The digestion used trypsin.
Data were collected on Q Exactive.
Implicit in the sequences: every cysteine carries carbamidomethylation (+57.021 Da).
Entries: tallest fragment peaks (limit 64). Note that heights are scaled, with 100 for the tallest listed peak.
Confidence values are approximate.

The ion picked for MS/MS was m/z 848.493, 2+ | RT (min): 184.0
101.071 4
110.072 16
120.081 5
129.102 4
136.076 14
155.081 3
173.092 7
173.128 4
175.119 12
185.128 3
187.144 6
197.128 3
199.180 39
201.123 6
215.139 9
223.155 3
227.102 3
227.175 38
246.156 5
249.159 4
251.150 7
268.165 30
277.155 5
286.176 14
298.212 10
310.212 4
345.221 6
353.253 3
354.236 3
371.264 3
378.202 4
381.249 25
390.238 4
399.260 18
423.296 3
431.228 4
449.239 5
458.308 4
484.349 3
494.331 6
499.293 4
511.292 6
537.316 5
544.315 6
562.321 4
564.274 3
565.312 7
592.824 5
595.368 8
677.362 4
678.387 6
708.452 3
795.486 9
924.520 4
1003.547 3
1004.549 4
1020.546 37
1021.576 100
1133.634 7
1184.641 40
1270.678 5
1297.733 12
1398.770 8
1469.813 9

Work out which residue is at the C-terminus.
R (arginine).

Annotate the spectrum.
y_1 +R 175.119; y_2 +A 246.156; y_3 +V 345.221; y_4 +L 458.308; y_5 +H 595.368; y_6 +I 708.452; y_7 +S 795.486; y_8 +E 924.520; y_9 +P 1021.576; y_9^2 511.292; y_10 +Y 1184.641; y_10^2 592.824; y_11 +L 1297.733; y_12 +T 1398.770; y_13 +A 1469.813; b_2 +LI 227.175; b_3 +A 298.212; b_4 +T 399.260; y_9-17 1004.549; b_4-18 381.249; b_5-18 494.331; a_2 199.180; a_4 371.264; internal AT-18 155.081; internal AT 173.092; internal SI-28 173.128; internal IA 185.128; internal TL-28 187.144; internal TL-18 197.128; internal SI 201.123; internal TL 215.139; internal IH-28 223.155; internal PE 227.102; internal LY-28 249.159; internal IH 251.150; internal IAT-18 268.165; internal LY 277.155; internal IAT 286.176; internal TLY 378.202; internal ATLY 449.239; internal PESIH 564.274; internal PESIHL 677.362; Imm-H 110.072; Imm-Y 136.076

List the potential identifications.
LIATLYPESIHLVAR (0.99)